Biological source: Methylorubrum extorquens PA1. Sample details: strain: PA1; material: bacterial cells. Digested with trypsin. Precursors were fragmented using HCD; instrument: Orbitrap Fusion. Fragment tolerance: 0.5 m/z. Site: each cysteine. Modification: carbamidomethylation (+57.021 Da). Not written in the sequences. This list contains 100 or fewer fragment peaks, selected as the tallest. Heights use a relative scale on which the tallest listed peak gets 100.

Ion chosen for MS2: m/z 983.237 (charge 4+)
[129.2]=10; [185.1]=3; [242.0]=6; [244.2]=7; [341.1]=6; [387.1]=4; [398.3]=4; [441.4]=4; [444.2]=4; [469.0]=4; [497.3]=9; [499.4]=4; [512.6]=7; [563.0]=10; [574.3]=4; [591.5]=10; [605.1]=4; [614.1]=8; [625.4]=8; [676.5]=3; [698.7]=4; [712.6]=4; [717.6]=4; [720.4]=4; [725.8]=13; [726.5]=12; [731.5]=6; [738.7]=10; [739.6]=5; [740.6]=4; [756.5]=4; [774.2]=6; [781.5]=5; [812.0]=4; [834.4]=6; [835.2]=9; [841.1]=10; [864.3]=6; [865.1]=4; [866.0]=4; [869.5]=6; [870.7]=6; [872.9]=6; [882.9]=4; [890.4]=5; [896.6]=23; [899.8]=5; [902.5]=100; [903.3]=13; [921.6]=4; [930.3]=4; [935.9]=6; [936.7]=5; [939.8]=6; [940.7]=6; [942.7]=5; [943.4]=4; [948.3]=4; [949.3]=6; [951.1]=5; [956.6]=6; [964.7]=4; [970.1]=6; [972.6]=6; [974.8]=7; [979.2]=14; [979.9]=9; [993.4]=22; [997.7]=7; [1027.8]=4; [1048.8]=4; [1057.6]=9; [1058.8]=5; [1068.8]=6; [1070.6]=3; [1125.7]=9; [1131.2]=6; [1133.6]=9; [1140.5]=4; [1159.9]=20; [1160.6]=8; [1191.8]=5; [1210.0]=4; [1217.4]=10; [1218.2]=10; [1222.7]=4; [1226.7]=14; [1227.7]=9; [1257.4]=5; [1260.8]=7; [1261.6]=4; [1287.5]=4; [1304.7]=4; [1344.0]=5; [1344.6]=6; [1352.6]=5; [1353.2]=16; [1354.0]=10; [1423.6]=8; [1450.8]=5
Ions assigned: y2 +PK = 244.2 | y4 +VT = 444.2 | y11²⁺ = 563.0 | y14 +PND = 1450.8 | y14²⁺ = 725.8 | y20²⁺ = 1057.6 | y21²⁺ +F = 1131.2 | y22²⁺ +G = 1159.9 | y23²⁺ +N[Deamidated] = 1217.4 | y24²⁺ +S = 1260.8 | y24³⁺ = 841.1 | y26³⁺ +PS = 902.5 | b4 = 398.3 | b5 +V = 497.3 | b6 +Q = 625.4 | b7 +I = 738.7 | b8 +M = 869.5 | b9 +Q = 997.7 | b10 +A = 1068.8 | b11 +G = 1125.7 | b12 +T = 1226.7 | b12²⁺ = 614.1 | y1-H2O = 129.2 | y19²⁺ or b20-H2O²⁺ = 993.4 | p-H2O⁴⁺ = 979.2 | b7 isotope = 739.6 | b12 isotope = 1227.7
Possible peptides:
- KLVGVQIMQAGTPSSN[Deamidated]GFEGSLYNPNDGKTYSGSVTPK (confidence 0.70)
- KLVGVQIMQAGTPSSNGFEGSLYN[Deamidated]PNDGKTYSGSVTPK (confidence 0.10)
The peaks do not settle the modification site.